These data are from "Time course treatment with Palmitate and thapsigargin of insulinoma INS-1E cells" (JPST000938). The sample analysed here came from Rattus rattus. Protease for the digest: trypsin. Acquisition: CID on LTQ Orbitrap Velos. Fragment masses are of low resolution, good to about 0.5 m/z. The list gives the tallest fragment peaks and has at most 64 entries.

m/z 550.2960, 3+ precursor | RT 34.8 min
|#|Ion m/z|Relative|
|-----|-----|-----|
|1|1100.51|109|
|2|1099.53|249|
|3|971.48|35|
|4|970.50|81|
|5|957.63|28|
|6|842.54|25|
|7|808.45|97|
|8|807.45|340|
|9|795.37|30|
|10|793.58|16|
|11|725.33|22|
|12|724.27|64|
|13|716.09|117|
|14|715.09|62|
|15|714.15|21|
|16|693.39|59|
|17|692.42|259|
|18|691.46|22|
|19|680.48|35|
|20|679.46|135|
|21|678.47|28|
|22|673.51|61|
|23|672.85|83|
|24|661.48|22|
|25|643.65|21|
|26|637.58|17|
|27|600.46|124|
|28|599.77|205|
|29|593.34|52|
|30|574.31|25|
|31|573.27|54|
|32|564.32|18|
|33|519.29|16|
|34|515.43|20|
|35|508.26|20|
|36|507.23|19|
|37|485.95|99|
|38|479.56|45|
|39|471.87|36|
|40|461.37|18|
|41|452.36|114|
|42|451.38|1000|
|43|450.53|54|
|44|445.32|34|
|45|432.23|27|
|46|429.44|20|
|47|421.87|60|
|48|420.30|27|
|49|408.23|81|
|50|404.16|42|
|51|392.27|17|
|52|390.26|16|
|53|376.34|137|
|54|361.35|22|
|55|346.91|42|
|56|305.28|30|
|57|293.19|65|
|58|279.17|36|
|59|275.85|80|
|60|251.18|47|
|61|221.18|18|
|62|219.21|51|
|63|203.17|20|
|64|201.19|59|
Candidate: [+304.2054]-AC[+57.0215]GVDYEVK[+304.2054]
Certainty: firm, 99%
PTMs: an iTRAQ 8-plex tag on the N-terminus, carbamidomethylation on C2 and an iTRAQ 8-plex tag on K9
Molecular formula: C58[13C]14H117N17[15N]2O22S
Theoretical neutral mass: 1647.8752 Da
Mass error: -5.4 ppm
Intensity explained: 67%
Backbone bonds with an ion: 7 of 8
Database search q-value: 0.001
Observed mass: 1647.866 Da
Order taken from the database: C2-G3
Interpreted peaks: y1 451.38, y2^2+ 275.85, y3 679.46, y4 842.54, y4^2+ 421.87, y5 957.63, b1 376.34, b3 593.34, b4 692.42, b4^2+ 346.91, b5 807.45, b6 970.50, b6^2+ 485.95, b7 1099.53, b8^2+ 599.77, y3-H2O 661.48, y1 M+1 452.36, y3 M+1 680.48, b4 M+1 693.39, b5 M+1 808.45, b6 M+1 971.48, b7 M+1 1100.51